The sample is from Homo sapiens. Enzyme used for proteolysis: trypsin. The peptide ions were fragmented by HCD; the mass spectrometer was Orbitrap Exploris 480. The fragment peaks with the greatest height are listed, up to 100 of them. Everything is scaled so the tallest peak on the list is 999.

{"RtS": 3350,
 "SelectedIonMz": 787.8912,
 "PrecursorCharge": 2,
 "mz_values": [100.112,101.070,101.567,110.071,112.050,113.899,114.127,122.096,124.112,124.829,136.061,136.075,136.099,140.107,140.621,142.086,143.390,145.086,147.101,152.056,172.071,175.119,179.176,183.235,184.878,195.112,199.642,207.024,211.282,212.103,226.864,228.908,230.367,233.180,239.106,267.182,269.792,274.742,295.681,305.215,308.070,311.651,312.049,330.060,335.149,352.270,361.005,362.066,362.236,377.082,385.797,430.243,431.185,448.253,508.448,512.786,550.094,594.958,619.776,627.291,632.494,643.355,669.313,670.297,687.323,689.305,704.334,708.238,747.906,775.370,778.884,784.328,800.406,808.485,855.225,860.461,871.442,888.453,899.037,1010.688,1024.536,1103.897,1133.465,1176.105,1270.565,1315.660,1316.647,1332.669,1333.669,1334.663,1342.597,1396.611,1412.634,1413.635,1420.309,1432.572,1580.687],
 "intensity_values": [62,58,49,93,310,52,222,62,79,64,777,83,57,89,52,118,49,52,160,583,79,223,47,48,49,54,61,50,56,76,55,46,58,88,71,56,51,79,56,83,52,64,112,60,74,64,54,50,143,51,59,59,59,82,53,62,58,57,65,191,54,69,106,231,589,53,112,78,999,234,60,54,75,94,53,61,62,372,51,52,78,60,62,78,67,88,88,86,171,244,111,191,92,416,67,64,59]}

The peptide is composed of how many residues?
The peptide is 11 residues long.

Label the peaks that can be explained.
  175.119 y1 +R
  335.149 y2 +C[+57.0215]
  687.323 y6
  800.406 y7 +I
  871.442 y8 +A
  362.236 b1 +[+304.2071]-G
  704.334 b3 +VY[+79.9663]
  775.370 b4 +A
  888.453 b5 +I
  669.313 y6-H2O
  670.297 y6-NH3
  860.461 a5
  778.884 parent-H2O²⁺
  136.075 Y immonium
  305.215 cleaved tag

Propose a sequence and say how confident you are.
[+304.2071]-GVY[+79.9663]AIPPSAC[+57.0215]R
Conf.: 0.99